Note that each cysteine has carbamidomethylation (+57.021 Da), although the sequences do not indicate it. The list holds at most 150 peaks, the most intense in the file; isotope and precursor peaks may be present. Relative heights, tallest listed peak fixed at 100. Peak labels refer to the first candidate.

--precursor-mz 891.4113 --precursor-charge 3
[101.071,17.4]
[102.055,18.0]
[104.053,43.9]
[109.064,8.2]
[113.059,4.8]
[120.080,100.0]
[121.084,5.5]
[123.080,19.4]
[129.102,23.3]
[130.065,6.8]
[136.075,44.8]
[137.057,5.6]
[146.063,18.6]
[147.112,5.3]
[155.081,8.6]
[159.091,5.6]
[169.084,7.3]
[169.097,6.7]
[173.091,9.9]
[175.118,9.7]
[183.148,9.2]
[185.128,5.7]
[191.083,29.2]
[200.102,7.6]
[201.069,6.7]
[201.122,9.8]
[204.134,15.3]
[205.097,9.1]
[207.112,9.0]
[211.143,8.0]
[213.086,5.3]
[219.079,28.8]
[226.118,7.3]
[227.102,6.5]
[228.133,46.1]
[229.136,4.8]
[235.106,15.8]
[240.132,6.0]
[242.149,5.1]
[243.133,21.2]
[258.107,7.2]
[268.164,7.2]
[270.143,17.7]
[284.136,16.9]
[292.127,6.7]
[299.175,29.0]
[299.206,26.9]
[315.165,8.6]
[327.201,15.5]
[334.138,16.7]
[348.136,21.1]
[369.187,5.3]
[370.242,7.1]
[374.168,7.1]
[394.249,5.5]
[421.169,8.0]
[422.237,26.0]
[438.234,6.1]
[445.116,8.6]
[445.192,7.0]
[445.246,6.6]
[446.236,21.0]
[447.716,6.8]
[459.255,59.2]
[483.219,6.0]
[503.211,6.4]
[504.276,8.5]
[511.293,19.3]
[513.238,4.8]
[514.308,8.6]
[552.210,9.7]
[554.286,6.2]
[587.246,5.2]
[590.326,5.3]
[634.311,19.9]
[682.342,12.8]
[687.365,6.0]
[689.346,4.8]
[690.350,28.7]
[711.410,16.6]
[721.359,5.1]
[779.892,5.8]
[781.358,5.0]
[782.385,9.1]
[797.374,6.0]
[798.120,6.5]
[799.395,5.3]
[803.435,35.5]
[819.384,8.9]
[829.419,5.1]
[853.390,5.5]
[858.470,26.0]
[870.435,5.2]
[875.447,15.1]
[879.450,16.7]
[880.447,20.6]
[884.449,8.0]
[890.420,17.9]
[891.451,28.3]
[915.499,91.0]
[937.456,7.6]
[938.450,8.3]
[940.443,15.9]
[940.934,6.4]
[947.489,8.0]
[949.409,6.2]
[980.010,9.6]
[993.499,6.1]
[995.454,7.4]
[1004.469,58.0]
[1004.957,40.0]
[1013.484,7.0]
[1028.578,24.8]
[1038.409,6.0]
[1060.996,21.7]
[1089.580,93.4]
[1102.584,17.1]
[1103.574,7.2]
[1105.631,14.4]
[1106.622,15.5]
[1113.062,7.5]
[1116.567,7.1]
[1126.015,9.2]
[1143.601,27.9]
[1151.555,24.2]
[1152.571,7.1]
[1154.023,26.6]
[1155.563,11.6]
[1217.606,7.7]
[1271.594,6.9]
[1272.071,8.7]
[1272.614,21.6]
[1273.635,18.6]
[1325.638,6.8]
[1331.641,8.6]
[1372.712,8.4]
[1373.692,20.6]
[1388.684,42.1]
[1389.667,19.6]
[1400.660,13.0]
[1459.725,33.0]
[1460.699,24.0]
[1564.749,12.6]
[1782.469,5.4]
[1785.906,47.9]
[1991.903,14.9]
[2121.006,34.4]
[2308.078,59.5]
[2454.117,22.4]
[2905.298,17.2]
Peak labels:
101.071	Q immonium
102.055	E immonium
104.053	M immonium
120.080	F immonium
121.084	F immonium isotope
129.102	y(1)-H2O
136.075	Y immonium
147.112	y(1)
191.083	a(2)
201.069	b(2)-H2O
204.134	y(2)
219.079	b(2)
292.127	int(SFG)
299.206	y(3)-H2O
334.138	int(FGE)
348.136	b(3)-H2O
421.169	int(YQE)
511.293	y(5)
552.210	b(5)
711.410	y(7)
782.385	y(14)++
858.470	y(8)
915.499	y(9)
995.454	y(18)-H2O++
1004.469	y(18)++
1028.578	y(10)
1038.409	b(9)
1060.996	y(19)++
1143.601	y(11)
1154.023	y(21)++
2121.006	y(19)
2454.117	y(22)
Putative peptide: MSFGEIEEDAYQEDLGFSLGHLGK, 99%
Modifications: none
Chemical formula: C118H174N28O41S
Explained intensity: 34%
Backbone bonds with an ion: 14 of 23
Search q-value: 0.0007
Precursor neutral mass: 2671.212 Da

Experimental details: The study covers Homo sapiens and Mus musculus. Conditions of this sample: method: HCD, Orbitrap MS/MS peak list (MaxQuant). Digestion protease: trypsin. Charge deconvolution was applied to those fragments whose charge was readable.